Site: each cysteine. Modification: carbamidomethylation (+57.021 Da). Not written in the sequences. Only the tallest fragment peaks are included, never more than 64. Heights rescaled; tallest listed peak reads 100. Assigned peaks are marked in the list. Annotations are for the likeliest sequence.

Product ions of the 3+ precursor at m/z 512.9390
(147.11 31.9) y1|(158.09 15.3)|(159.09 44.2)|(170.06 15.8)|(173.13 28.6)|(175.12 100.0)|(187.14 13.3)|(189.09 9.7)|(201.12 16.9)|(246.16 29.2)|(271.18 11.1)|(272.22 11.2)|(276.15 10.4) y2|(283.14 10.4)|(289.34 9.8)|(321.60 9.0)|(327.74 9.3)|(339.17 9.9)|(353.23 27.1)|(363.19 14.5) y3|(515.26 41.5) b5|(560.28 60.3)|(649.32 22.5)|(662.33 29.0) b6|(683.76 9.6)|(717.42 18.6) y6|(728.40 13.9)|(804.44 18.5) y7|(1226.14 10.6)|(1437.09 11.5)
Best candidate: TRAGEFASIQISEK, very strong
PTMs: none
Elemental formula: C66H109N19O23
Error: +0.5 ppm
Matched intensity: 25%
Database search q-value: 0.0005
Source protein: DNA polymerase V (CELE_K04C2.2, Q21210)
Observed mass: 1535.795 Da
Stretches of unproven order: T1-E5, I9-I11

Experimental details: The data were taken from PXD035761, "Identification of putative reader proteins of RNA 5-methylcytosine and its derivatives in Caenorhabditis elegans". The biological material was derived from Caenorhabditis elegans. Recorded for this sample: material: whole worm lysate, RNA bait pulldown; time: gravid adult; medium: NGM plates with E. coli HB101. Enzyme: trypsin. The mass spectrometer was Q Exactive. The software merged each recognised isotope cluster into one peak at charge 1.